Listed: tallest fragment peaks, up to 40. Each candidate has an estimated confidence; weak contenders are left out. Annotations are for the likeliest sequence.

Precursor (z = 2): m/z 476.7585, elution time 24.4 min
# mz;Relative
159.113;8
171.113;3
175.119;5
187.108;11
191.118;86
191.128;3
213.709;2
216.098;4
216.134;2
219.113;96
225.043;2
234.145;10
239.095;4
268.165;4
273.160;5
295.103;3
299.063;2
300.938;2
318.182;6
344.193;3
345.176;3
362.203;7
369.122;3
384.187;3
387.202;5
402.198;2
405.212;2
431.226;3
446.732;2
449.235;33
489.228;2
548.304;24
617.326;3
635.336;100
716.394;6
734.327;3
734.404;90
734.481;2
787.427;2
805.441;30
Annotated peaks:
- 234.145: y2
- 362.203: y3
- 449.235: y4
- 548.304: y5
- 635.336: y6
- 734.404: y7
- 805.441: y8
- 219.113: b2
- 318.182: b3
- 405.212: b4
- 216.134: y2-18
- 344.193: y3-18
- 345.176: y3-17
- 431.226: y4-18
- 617.326: y6-18
- 716.394: y7-18
- 787.427: y8-18
- 387.202: b4-18
- 191.118: a2
- 159.113: int(VS-28)
- 171.113: int(AV)
- 187.108: int(VS)
- 216.098: int(SQ)
- 402.198: int(SVSQ)
Call: FAVSVSQSK (confidence 99%)
Theoretical neutral mass: 951.5025 Da; Intensity explained: 92%; Backbone bonds with an ion: 7 of 8; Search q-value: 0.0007; Residues whose order the peaks leave open: S8-K9

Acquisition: Proteome-wide survey of lysine lactylation in the necrotrophic plant pathogen Botrytis cinerea. Mycelial proteins from a pooled set of cultures were digested, lactylated peptides were enriched with a pan anti-lactyllysine antibody and identified by LC-MS/MS; there is no comparison between conditions. Sample details: organism: Botrytis cinerea; strain: B05.10; material: mycelium; genotype: wild type; medium: YEPD; extract: anti-lactyllysine enriched tryptic peptides. The digesting enzyme was trypsin. How were the spectra acquired? On Q Exactive HF, using HCD.